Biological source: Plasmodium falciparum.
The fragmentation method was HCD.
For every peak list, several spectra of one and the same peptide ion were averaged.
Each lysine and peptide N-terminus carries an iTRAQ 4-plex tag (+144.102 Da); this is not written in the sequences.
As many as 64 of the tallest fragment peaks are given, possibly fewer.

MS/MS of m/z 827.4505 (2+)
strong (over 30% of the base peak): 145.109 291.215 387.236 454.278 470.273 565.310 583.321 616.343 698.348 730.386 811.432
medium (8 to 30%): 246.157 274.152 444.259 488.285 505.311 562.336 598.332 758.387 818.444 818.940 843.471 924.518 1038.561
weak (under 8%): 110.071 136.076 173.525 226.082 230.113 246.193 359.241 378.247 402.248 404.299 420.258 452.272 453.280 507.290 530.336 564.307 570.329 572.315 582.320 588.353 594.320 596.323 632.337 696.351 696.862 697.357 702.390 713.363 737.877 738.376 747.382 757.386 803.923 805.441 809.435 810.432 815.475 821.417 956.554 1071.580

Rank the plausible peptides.
EITQNLIDEYK, probability 0.99

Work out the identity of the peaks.
136.076 -> Imm-Y | 145.109 -> whole tag | 230.113 -> internal TQ | 246.157 -> a1 | 274.152 -> b1 | 291.215 -> y1 | 359.241 -> a2 | 387.236 -> b2 | 454.278 -> y2 | 470.273 -> b3-18 | 488.285 -> b3 | 565.310 -> y3-18 | 583.321 -> y3 | 588.353 -> a4 | 598.332 -> b4-18 | 616.343 -> b4 | 698.348 -> y4 | 702.390 -> a5 | 713.363 -> b5-17 | 730.386 -> b5 | 811.432 -> y5 | 815.475 -> a6 | 818.444 -> p-18^2 | 818.940 -> p-17^2 | 843.471 -> b6 | 924.518 -> y6 | 956.554 -> b7 | 1038.561 -> y7 | 1071.580 -> b8

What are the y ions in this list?
y1, y2, y3, y4, y5, y6 and y7.

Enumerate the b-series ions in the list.
b1, b2, b3, b4, b5, b6, b7 and b8.

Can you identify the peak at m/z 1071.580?
The peak at m/z 1071.580 belongs to b8, i.e. the first 8 residues (EITQNLID), charge 1+.